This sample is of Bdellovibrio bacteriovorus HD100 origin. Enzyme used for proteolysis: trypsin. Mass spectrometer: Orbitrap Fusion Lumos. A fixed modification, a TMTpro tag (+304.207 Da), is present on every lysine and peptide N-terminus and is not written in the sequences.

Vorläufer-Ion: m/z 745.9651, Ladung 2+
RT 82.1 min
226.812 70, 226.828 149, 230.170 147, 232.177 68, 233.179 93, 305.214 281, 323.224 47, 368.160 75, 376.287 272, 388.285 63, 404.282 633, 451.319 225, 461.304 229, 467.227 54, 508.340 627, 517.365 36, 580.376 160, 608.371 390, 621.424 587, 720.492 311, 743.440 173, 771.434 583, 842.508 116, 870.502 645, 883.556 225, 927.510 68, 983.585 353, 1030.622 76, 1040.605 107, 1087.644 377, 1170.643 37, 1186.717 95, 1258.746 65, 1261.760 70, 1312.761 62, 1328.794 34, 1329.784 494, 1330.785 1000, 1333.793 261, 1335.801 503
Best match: VGFYVLGK
Chance of being right: 0.99
Elemental formula: C60[13C]14H117N11[15N]4O16 | Bond coverage: 7 of 7 | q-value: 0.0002 | Organism: Bdellovibrio bacteriovorus | Measured neutral mass: 1489.916 Da
What each peak is:
226.812 70 unknown, 226.828 149 unknown, 230.170 147 unknown, 232.177 68 unknown, 233.179 93 unknown, 305.214 281 intact tag, 323.224 47 unknown, 368.160 75 internal GFY, 376.287 272 a(1), 388.285 63 unknown, 404.282 633 b(1), 451.319 225 y(1), 461.304 229 b(2), 467.227 54 internal GFYV, 508.340 627 y(2), 517.365 36 unknown, 580.376 160 a(3), 608.371 390 b(3), 621.424 587 y(3), 720.492 311 y(4), 743.440 173 a(4), 771.434 583 b(4), 842.508 116 a(5), 870.502 645 b(5), 883.556 225 y(5), 927.510 68 unknown, 983.585 353 b(6), 1030.622 76 y(6), 1040.605 107 b(7), 1087.644 377 y(7), 1170.643 37 unknown, 1186.717 95 unknown, 1258.746 65 unknown, 1261.760 70 unknown, 1312.761 62 unknown, 1328.794 34 unknown, 1329.784 494 unknown, 1330.785 1000 unknown, 1333.793 261 unknown, 1335.801 503 unknown